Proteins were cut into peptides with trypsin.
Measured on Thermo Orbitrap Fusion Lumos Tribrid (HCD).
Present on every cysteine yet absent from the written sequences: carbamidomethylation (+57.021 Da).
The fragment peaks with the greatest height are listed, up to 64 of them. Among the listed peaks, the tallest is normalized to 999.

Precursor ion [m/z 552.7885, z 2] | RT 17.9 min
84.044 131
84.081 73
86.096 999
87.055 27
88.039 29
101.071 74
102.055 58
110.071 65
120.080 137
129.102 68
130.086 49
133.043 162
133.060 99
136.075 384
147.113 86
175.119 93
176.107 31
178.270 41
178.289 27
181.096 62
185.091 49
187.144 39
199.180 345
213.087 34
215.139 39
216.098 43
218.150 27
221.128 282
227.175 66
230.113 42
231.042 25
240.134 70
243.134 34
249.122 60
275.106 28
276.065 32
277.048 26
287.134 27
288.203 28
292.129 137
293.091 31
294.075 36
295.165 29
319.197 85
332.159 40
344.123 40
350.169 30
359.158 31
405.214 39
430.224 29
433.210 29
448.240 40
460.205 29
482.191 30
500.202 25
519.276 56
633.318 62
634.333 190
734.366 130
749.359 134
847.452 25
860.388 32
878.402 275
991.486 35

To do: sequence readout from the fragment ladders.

Taking the precursor at m/z 552.7885 with its charge of 2+, we get a neutral mass of 1103.562 Da.

y series from the C-terminal end, starting value H2O + H+ (19.018):
y1 175.119: +156.101 = R
y2 288.203: +113.084 = L/I
y 634.333: +346.130 = unidentified residues
y 749.359: +115.026 = D
y 878.402: +129.043 = E
y 991.486: +113.084 = L/I
Difference between MH+ and the last y ion: 113.08 = L/I

Reading, N- to C-terminus: LLED[gap 346.130]LR (unresolved stretches are given as masses). I and L are not distinguished.

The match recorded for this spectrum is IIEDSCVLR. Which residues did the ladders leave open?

- SC[Carbamidomethyl]V: calculated 346.131, observed 346.130
Calculated mass 1103.564 Da; observed 1103.562 Da.

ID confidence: 99%
Fragment matches:
84.04	immonium E-H2O
86.10	immonium L/I
88.04	immonium D
102.06	immonium E
133.04	immonium C(cam)
175.12	y1
199.18	a2
227.18	b2
288.20	y2
634.33	y5
749.36	y6
860.39	y7-H2O
878.40	y7
991.49	y8